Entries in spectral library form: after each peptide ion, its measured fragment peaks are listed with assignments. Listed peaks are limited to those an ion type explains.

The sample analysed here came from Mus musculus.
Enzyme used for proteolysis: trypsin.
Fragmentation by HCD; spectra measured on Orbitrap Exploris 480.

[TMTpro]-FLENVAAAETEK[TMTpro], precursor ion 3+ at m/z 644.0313
808.452, 999 [b4]
451.319, 410 [y1]
694.409, 333 [b3]
681.405, 272 [y3]
565.366, 231 [b2]
580.362, 227 [y2]
452.282, 169 [b1]
102.055, 133 [imm. E]
120.081, 132 [imm. F]
907.520, 122 [b5]
305.214, 115 [tag ion]
978.557, 79 [b6]
Confidence in the match: near certain